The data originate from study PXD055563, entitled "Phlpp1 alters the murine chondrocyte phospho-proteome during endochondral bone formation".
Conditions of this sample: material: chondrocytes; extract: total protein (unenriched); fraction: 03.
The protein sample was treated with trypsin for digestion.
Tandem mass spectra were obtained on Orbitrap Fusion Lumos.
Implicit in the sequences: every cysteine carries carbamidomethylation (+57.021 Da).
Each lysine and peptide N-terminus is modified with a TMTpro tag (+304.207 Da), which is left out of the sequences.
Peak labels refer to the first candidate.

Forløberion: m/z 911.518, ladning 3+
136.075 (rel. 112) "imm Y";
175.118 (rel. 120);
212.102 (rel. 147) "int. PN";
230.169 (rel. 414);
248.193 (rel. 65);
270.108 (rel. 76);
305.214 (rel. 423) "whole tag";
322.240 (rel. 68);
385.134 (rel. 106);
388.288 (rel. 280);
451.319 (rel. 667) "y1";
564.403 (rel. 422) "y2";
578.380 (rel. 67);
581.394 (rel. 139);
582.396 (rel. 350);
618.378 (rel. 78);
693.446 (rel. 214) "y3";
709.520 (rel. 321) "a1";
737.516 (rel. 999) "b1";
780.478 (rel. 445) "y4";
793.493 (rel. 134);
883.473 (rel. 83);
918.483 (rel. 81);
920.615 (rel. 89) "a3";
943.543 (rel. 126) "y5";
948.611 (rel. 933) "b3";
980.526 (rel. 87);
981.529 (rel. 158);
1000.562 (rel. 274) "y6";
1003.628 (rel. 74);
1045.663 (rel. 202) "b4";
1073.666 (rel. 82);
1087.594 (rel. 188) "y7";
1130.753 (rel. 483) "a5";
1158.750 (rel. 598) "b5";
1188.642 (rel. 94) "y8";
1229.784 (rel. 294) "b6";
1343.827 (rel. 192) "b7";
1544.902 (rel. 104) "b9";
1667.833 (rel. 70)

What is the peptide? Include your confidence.
KPNPLANSNTSGYSELK
Confidence: 99%
Also possible: n/a

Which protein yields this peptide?
E3 ubiquitin-protein ligase TRIP12 (Trip12, G5E870), residues 832 to 848.

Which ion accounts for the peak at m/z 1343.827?
Peak at m/z 1343.827, assigned b7: the first 7 residues (KPNPLAN), charge 1+.

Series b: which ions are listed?
b1, b3, b4, b5, b6, b7 and b9.